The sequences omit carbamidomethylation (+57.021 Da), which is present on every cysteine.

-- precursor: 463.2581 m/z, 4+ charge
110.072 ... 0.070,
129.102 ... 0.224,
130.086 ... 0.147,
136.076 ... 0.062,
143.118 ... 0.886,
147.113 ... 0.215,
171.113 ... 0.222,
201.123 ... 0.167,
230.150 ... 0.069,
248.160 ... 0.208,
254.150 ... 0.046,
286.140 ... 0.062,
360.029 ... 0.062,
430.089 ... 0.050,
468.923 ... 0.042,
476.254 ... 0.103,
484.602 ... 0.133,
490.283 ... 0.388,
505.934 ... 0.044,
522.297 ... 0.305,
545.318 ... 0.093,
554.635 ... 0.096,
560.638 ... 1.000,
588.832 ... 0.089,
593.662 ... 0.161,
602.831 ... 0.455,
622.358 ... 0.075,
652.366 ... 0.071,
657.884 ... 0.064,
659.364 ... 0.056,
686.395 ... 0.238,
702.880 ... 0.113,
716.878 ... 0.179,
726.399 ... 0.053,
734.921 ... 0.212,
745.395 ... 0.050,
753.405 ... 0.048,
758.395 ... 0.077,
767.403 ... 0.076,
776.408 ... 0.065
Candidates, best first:
- AVDIGERIGARVHPMTK | good
Mods: none | Molecular formula: C79H136N26O23S | Theoretical neutral mass: 1848.9992 Da | Bond coverage: 7 of 16 | Source protein: Alanine--glyoxylate aminotransferase (AGXT, P21549) | Organism: Homo sapiens
Identified fragments: immonium H at 110.072 | y(1)-H2O at 129.102 | y(1)-NH3 at 130.086 | a(2) at 143.118 | y(1) at 147.113 | b(2) at 171.113 | y(2)-H2O at 230.150 | y(2) at 248.160 | b(3) at 286.140 | y(4) at 476.254 | y(13)³⁺ at 484.602 | y(14)³⁺ at 522.297 | y(15)³⁺ at 560.638 | y(16)³⁺ at 593.662 | y(13)²⁺ at 726.399

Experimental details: This sample is of Homo sapiens origin. The sample was digested using trypsin. The data were collected using HCD fragmentation.